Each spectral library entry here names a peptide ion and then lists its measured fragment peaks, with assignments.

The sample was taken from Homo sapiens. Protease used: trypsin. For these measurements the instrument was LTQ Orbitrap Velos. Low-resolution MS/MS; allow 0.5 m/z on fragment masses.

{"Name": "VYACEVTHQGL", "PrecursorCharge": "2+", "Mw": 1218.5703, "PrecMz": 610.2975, "mz_values": [235.2, 263.2, 299.3, 317.3, 334.2, 355.2, 400.2, 409.3, 437.2, 438.2, 444.3, 445.2, 454.3, 455.2, 456.3, 461.1, 463.3, 478.3, 479.3, 480.0, 491.3, 496.4, 497.2, 503.1, 506.2, 516.2, 516.7, 517.6, 523.1, 524.0, 525.0, 529.5, 530.5, 534.4, 535.2, 536.3, 538.3, 539.3, 543.1, 544.8, 545.4, 548.3, 550.5, 551.7, 552.4, 553.3, 555.3, 556.3, 560.7, 561.3, 564.3, 566.2, 567.2, 572.1, 572.8, 574.3, 575.1, 577.5, 578.6, 581.4, 582.4, 586.5, 587.3, 587.9, 588.5, 591.3, 592.3, 593.2, 595.2, 600.6, 601.3, 601.9, 637.4, 654.4, 655.6, 664.3, 665.3, 666.2, 730.5, 746.0, 748.4, 749.4, 766.4, 767.4, 783.5, 784.4, 802.5, 869.5, 886.5, 887.4, 903.5, 904.5, 940.5, 941.5, 957.5, 958.5, 1031.5, 1032.4, 1088.6, 1089.7], "intensity_values": [22, 25, 7, 14, 16, 9, 5, 4, 10, 4, 4, 5, 33, 4, 4, 7, 4, 5, 19, 4, 5, 9, 5, 4, 4, 9, 5, 5, 4, 6, 5, 5, 6, 5, 8, 7, 8, 4, 4, 32, 19, 8, 5, 5, 8, 4, 35, 9, 7, 6, 5, 24, 7, 10, 5, 7, 6, 7, 4, 5, 5, 5, 11, 11, 9, 26, 58, 17, 7, 36, 48, 55, 5, 17, 5, 6, 33, 10, 4, 7, 13, 4, 19, 6, 17, 4, 6, 4, 38, 9, 38, 10, 14, 6, 100, 36, 14, 6, 11, 4], "ann": ["a(2)", "b(2)", "y(3)-H2O", "y(3)", "b(3)", "", "", "a(4)", "b(4)", "", "", "", "y(4)", "y(4) M+1", "", "", "", "", "y(9)^2+", "", "", "", "", "", "", "", "", "", "", "", "", "", "", "", "", "", "y(5)-NH3 or a(5)", "", "", "b(10)^2+", "", "b(5)-H2O", "", "", "", "", "y(5)", "y(5) M+1", "", "", "", "b(5)", "b(5) M+1", "", "", "", "", "", "", "", "", "", "", "", "", "", "", "", "", "", "prec-H2O^2+", "", "", "y(6)", "y(6) M+1", "", "b(6)", "b(6) M+1", "", "", "b(7)-H2O", "b(7)-H2O M+1", "b(7)", "b(7) M+1", "y(7)", "y(7) M+1", "", "y(8)-NH3", "y(8)", "y(8) M+1", "b(8)", "b(8) M+1", "y(9)-NH3", "y(9)-NH3 M+1", "y(9)", "y(9) M+1", "b(9)", "b(9) M+1", "b(10)", "b(10) M+1"]}
Chance of being right: 90%